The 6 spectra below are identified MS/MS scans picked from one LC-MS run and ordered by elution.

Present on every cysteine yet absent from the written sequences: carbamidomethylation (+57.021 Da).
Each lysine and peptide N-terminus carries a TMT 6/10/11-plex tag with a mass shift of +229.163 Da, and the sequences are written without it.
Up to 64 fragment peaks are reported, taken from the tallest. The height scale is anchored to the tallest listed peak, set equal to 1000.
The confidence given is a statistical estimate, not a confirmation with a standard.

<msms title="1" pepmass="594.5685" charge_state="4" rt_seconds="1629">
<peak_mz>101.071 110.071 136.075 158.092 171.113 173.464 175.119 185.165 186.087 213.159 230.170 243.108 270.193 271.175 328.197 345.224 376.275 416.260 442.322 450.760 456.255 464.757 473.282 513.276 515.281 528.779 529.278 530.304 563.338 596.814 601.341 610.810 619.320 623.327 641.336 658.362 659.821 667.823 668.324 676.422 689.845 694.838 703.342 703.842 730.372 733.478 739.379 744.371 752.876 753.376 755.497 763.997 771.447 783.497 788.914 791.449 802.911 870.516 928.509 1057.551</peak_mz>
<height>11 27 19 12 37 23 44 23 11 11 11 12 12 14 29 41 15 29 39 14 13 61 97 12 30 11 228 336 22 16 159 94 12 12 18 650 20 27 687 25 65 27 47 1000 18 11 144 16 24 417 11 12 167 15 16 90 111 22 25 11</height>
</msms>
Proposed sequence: YAVIDHEYDAVVIGAGGAGLR
Conf.: 99%
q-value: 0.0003; Neutral mass: 2374.245 Da
Identified fragments:
  703.842 b10++
  668.324 b9++
  658.362 y8
  753.376 b11++
  530.304 y6
  529.278 b7++
  771.447 y9
  601.341 y7
  802.911 b12++
  473.282 y5
  610.810 b8++
  791.449 b5
  464.757 b6++
  175.119 y1
  345.224 y3
  171.113 AV internal
  416.260 y4
  328.197 y3-NH3
  694.838 b10-H2O++
  110.071 H immonium
  676.422 b4
  928.509 b6
  185.165 VI-CO internal
  870.516 y10
  563.338 b3
  136.075 Y immonium
  641.336 y8-NH3
  744.371 b11-H2O++
  271.175 y2-NH3
  456.255 y5-NH3
  270.193 y2-H2O
  243.108 GAGG internal
  513.276 y6-NH3
  158.092 y1-NH3
  186.087 GAG internal
  230.170 whole tag
  1057.551 b7
  213.159 VI internal

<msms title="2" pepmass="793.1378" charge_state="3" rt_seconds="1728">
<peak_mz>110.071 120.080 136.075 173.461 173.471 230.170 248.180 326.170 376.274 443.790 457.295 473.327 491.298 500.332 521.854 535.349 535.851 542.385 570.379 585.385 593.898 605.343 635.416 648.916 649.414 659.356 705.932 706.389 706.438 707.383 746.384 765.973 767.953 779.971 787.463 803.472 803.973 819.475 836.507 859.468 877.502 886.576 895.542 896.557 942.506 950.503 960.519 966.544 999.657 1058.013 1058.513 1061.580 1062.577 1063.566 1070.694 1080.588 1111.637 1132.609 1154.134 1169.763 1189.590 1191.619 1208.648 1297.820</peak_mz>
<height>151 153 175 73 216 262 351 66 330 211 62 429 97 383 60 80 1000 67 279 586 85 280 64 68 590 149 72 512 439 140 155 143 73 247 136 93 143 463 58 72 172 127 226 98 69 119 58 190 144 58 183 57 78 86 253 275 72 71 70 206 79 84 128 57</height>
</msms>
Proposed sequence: KVAELAVQNFITNDK
Conf.: 99%
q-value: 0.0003; Neutral mass: 2376.392 Da
Identified fragments:
  535.851 b6++
  649.414 b8++
  585.385 b7++
  706.389 y4
  819.475 y5
  706.438 b9++
  500.332 b5++
  376.274 y1
  605.343 y3
  1080.588 y7
  230.170 whole tag
  1070.694 b6
  779.971 b10++
  443.790 b4++
  1169.763 b7
  966.544 y6
  120.080 F immonium
  999.657 b5
  787.463 p-NH3+++
  1208.648 y8
  886.576 b4
  491.298 y2
  1063.566 y7-NH3
  1191.619 y8-NH3
  1062.577 y7-H2O
  836.507 b11++
  1297.820 b8

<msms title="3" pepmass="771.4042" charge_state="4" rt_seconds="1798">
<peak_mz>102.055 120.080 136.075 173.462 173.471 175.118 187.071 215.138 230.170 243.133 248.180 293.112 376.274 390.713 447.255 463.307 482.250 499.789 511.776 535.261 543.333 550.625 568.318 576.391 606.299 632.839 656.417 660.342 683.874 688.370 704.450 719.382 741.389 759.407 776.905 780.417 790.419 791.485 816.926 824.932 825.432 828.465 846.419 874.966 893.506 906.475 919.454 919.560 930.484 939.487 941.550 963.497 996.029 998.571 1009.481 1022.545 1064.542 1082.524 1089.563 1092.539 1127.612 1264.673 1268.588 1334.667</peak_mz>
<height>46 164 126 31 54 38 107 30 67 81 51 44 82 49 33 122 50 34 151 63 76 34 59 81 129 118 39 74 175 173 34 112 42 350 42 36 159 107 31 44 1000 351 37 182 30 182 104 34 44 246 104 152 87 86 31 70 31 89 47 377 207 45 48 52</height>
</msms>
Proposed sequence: IETDAFGEIEVPADKYWGAQTQR
Conf.: 99%
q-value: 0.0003; Neutral mass: 3081.588 Da
Identified fragments:
  825.432 y12++
  1092.539 b8
  759.407 b5
  939.487 y14++
  906.475 b6
  874.966 y13++
  683.874 y9++
  688.370 b4
  120.080 F immonium
  963.497 b7
  136.075 Y immonium
  187.071 DA internal
  996.029 y15++
  243.133 EI internal
  660.342 y6
  230.170 whole tag
  1334.667 b10
  102.055 E immonium
  930.484 y14-H2O++
  741.389 y10++
  776.905 y11++
  175.118 y1
  846.419 y7
  550.625 y12+++
  1064.542 a8
  816.926 y12-NH3++
  1009.481 y8
  215.138 EI-CO internal

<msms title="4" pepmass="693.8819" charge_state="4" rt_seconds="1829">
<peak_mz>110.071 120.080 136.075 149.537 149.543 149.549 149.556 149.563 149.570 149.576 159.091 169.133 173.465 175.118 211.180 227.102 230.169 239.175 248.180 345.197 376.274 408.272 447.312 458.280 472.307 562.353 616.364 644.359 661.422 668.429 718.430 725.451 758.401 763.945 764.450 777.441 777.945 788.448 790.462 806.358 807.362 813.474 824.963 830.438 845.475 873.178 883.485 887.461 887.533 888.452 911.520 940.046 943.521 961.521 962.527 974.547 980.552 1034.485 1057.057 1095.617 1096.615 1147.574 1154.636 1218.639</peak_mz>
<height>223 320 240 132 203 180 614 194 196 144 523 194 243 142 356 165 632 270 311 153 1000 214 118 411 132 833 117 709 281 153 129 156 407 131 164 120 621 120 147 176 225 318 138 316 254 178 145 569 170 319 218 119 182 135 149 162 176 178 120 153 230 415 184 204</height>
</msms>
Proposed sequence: DIWWGPVNKPM[Oxidation]SPEVWK
Conf.: 99%
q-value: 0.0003; Neutral mass: 2771.498 Da
Identified fragments:
  376.274 y1
  562.353 y2
  644.359 b3
  230.169 whole tag
  777.945 b9++
  887.461 b5
  159.091 W immonium
  458.280 b2
  813.474 y10-CH4SO++
  830.438 b4
  661.422 y3
  845.475 y10++
  1218.639 y8
  1154.636 y8-CH4SO
  227.102 PE internal
  974.547 y6
  345.197 b1
  668.429 PVNK internal
  790.462 y4
  472.307 NK internal
  788.448 y9++
  616.364 a3

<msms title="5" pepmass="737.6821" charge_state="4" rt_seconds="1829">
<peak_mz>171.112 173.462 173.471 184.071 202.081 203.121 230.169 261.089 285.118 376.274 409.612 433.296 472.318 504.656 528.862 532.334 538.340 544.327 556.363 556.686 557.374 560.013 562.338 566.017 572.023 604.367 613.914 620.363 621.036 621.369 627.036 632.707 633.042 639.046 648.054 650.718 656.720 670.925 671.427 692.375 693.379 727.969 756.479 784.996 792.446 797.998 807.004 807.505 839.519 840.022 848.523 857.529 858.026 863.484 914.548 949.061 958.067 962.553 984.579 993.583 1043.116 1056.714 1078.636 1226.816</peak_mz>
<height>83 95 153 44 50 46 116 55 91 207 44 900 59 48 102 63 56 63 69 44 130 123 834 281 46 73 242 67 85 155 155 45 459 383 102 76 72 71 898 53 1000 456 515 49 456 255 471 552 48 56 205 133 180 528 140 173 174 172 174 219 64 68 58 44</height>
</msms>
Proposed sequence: VKGTVIGIDLGTTNSAVAVMEGK
Conf.: 99%
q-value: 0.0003; Neutral mass: 2946.699 Da
Identified fragments:
  693.379 y4
  433.296 y2
  671.427 b9++
  562.338 y3
  807.505 b12++ isotope
  863.484 y6
  756.479 b11++
  807.004 b12++
  727.969 b10++
  792.446 y5
  797.998 b12-H2O++
  613.914 b8++
  993.583 b16++
  376.274 y1
  848.523 b13-H2O++
  858.026 b13++ isotope
  958.067 b15++
  984.579 b16-H2O++
  949.061 b15-H2O++
  962.553 y7
  914.548 b14++
  857.529 b13++
  557.374 b7++
  230.169 whole tag
  528.862 b6++
  171.112 IG internal
  1056.714 b6
  1043.116 b17++
  544.327 y3-H2O
  472.318 b5++
  1078.636 b18++
  261.089 ME internal
  202.081 NS internal
  184.071 NS-H2O internal
  1226.816 b8

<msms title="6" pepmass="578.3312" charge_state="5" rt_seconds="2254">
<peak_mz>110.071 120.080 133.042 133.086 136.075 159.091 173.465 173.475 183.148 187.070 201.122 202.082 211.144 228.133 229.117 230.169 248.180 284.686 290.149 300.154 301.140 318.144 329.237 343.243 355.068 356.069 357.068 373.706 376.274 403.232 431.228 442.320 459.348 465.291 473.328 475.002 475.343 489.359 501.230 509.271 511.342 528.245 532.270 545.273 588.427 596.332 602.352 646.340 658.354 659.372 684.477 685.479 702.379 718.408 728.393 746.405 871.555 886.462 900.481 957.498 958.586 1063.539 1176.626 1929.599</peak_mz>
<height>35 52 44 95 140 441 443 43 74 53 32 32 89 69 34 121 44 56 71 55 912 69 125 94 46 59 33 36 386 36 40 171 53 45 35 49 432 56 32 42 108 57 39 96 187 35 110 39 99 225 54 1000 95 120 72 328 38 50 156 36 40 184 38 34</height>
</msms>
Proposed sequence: VLCGSPGYINLLDALNSWPLVK
Conf.: 90%
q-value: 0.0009; Neutral mass: 2886.620 Da
Identified fragments:
  685.479 y4
  159.091 W immonium
  475.343 y2
  376.274 y1
  746.405 b5
  659.372 b4
  588.427 y3
  1063.539 b8
  442.320 b2
  900.481 b7
  136.075 Y immonium
  329.237 b1
  230.169 whole tag
  718.408 a5
  602.352 b3
  658.354 PGYINL internal
  545.273 PGYIN internal
  343.243 y4++
  211.144 PL internal
  183.148 PL-CO internal
  728.393 b5-H2O
  318.144 PGY internal
  228.133 IN internal
  300.154 LDA internal
  187.070 DA internal
  133.042 C(cam) immonium
  958.586 y6
  431.228 PGYI internal
  871.555 y5
  1176.626 b9
  229.117 LD internal
  201.122 LD-CO internal
  202.082 NS internal

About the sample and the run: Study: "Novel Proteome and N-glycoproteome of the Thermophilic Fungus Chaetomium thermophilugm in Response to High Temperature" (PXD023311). Biological source: Thermochaetoides thermophila. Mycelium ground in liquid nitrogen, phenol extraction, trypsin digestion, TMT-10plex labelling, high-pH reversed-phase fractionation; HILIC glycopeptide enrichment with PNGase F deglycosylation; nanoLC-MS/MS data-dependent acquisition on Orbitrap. The sample was digested using trypsin. Instrument and fragmentation method: Q Exactive Plus, HCD.